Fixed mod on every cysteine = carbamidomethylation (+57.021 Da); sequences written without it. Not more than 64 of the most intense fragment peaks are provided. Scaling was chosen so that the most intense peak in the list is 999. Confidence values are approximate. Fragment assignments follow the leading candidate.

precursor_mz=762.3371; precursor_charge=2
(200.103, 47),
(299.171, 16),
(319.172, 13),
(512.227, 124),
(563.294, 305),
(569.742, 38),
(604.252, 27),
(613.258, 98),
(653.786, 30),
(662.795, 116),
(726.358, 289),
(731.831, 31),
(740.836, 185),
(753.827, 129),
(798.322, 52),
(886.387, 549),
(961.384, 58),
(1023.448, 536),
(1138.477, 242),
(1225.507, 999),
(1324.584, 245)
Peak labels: b2 (200.103); b3 (299.171); y3 (319.172); y8 2+ (512.227); y5 (563.294); y9 2+ (569.742); y10-H2O 2+ (604.252); y10 2+ (613.258); y11-H2O 2+ (653.786); y11 2+ (662.795); y6 (726.358); p-NH3 2+ (753.827); b7 (798.322); y7 (886.387); b8 (961.384); y8 (1023.448); y9 (1138.477); y10 (1225.507); y11 (1324.584)
Top candidate: (+43.01)-GVVSDHCYPFSGR [likely]

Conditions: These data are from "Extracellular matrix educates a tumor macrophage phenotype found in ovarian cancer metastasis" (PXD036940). The origin of the sample is Homo sapiens. Recorded for this sample: clinical group: ovarian cancer metastasis; extract: ECM enrichment, urea solubilization, trypsin digest. Digestion protease: trypsin. Spectra from Q Exactive.